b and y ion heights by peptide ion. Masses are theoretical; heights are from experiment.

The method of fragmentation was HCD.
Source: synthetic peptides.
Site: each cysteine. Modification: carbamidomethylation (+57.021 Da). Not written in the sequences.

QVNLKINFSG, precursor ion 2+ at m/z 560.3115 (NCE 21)
163.0713 67 y2
228.1343 45 b2
310.1397 21 y3
342.1772 6 b3
424.1827 8 y4
446.7480 7 y8++
455.2613 12 b4
479.2794 19 b8++
522.7955 39 b9++
537.2667 8 y5
665.3617 45 y6
696.4403 4 b6
778.4457 17 y7
810.4832 11 b7
892.4887 100 y8
957.5516 15 b8
991.5571 5 y9

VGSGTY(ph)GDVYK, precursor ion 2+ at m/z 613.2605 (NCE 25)
147.1128 13 y1
157.0972 22 b2
244.1292 16 b3
301.1506 4 b4
310.1761 17 y2
402.1983 2 b5
409.2445 12 y3
463.1888 11 y7++
491.6995 33 y8++
524.2715 2 y4
535.2155 100 y9++
563.7263 61 y10++
581.2930 16 y5
645.2280 3 b6
817.2764 7 b8
824.3226 25 y6
916.3448 5 b9
925.3703 21 y7
982.3918 39 y8
1069.4238 23 y9
1079.4081 3 b10
1126.4452 43 y10

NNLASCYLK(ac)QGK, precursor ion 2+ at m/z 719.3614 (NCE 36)
147.1128 5 y1
204.1343 15 y2
229.0931 100 b2
332.1928 23 y3
342.1772 48 b3
413.2143 4 b4
502.2984 45 y4
615.3824 20 y5
778.4457 15 y6
938.4764 11 y7
1025.5084 29 y8
1096.5455 23 y9
1106.5299 2 b9
1209.6296 4 y10

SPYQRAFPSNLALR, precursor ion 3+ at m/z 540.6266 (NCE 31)
175.1190 8 y1
185.0921 17 b2
288.2030 3 y2
316.6612 6 b5++
348.1554 2 b3
352.1797 12 b6++
359.2401 18 y3
385.7296 30 y7++
425.7140 10 b7++
459.2638 2 y8++
472.3242 13 y4
474.2403 5 b8++
517.7563 2 b9++
572.8329 8 y10++
574.7778 2 b10++
586.3671 20 y5
632.3151 3 b5
636.8622 36 y11++
673.3992 28 y6
703.3522 13 b6
718.3939 100 y12++
723.3804 2 b13++
766.9202 15 y13++
770.4519 58 y7
850.4206 26 b7
917.5203 3 y8
988.5574 2 y9
1034.5054 1 b9
1148.5483 3 b10

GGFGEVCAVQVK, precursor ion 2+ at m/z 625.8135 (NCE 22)
147.1128 21 y1
246.1812 19 y2
262.1186 19 b3
319.1401 17 b4
374.2398 41 y3
402.2258 4 y7++
448.1827 31 b5
466.7471 1 y8++
473.3082 19 y4
495.2579 10 y9++
544.3453 24 y5
547.2511 35 b6
568.7921 45 y10++
597.3028 6 y11++
704.3760 100 y6
707.2817 9 b7
778.3188 9 b8
803.4444 77 y7
877.3873 18 b9
932.4870 22 y8
989.5084 46 y9
1005.4459 10 b10
1104.5143 12 b11

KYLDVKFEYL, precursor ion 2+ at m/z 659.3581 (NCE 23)
132.1019 9 y1
292.1656 23 b2
295.1652 54 y2
405.2496 21 b3
424.2078 6 y3
512.2791 21 b8++
520.2766 30 b4
571.2762 13 y4
593.8108 100 b9++
619.3450 63 b5
699.3712 22 y5
747.4399 17 b6
798.4396 34 y6
894.5084 14 b7
913.4666 30 y7
1023.5510 54 b8
1026.5507 72 y8
1186.6143 11 b9
1189.6140 88 y9

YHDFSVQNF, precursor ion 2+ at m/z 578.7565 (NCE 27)
166.0863 59 y1
280.1292 80 y2
301.1295 25 b2
325.6321 2 b5++
375.1663 9 b6++
408.1878 14 y3
416.1565 20 b3
439.1956 13 b7++
496.2170 11 b8++
507.2562 2 y4
563.2249 26 b4
650.2569 58 b5
749.3253 89 b6
877.3839 100 b7
991.4268 32 b8

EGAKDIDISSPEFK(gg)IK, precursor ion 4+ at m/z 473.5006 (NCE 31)
147.1128 12 y1
260.1969 15 y2
325.2052 3 y4++
421.7163 2 b8++
438.2529 100 y6++
481.7689 12 y7++
501.2303 5 b5
502.3347 27 y3
525.2849 3 y8++
582.2966 1 b15+++
614.3144 3 b6
639.3405 1 y10++
649.4032 49 y4
729.3414 23 b7
778.4457 20 y5
816.3992 1 b14++
842.4254 4 b8
875.4985 27 y6
929.4575 2 b9
962.5306 4 y7
1016.4895 3 b10
1049.5626 8 y8

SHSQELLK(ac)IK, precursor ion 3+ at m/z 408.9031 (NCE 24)
147.1128 14 y1
225.0982 13 b2
260.1969 17 y2
272.1969 8 y4++
285.1194 7 b5++
312.1302 2 b3
328.7389 2 y5++
341.6614 1 b6++
430.3024 59 y3
440.1888 20 b4
500.8055 4 y8++
543.3865 100 y4
569.2314 77 b5
656.4705 17 y5
682.3155 23 b6
785.5131 1 y6
795.3995 1 b7

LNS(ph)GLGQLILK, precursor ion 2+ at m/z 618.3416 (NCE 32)
147.1128 39 y1
228.1343 29 b2
260.1969 39 y2
373.2809 16 y3
395.1326 5 b3
452.1541 3 b4
486.3650 15 y4
614.4236 7 y5
671.4450 100 y6
750.3182 3 b7
784.5291 16 y7
841.5505 26 y8
863.4023 4 b8
1008.5490 21 y9
1122.5918 6 y10

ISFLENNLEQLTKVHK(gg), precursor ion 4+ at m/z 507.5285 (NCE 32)
201.1234 46 b2
209.1309 4 y4+++
261.1557 74 y1
348.1918 35 b3
363.7165 8 y5++
398.2146 51 y2
420.2585 17 y6++
461.2758 12 b4
484.2878 15 y7++
497.2831 23 y3
548.8091 57 y8++
590.3184 9 b5
605.3511 41 y9++
625.3780 31 y4
662.3726 21 y10++
704.3614 100 b6
719.3940 35 y11++
726.4257 56 y5
783.9153 52 y12++
818.4043 19 b7
839.5098 36 y6
840.4574 44 y13++
967.5684 18 y7
1096.6110 24 y8

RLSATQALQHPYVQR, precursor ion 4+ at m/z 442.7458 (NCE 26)
175.1190 3 y1
265.1583 5 b5++
270.1924 4 b2
303.1775 2 y2
329.1876 2 b6++
331.6847 17 y5++
347.5261 6 y8+++
357.2245 15 b3
364.7061 3 b7++
371.2051 1 y9+++
400.2141 19 y6++
402.2459 4 y3
413.8913 1 y10+++
428.2616 60 b4
447.5739 2 y11+++
464.2434 11 y7++
485.2774 5 b9++
520.7855 33 y8++
529.3093 25 b5
556.3040 100 y9++
565.3093 5 y4
620.3333 17 y10++
657.3679 12 b6
662.3621 50 y5
728.4050 6 b7
799.4210 16 y6
927.4796 3 y7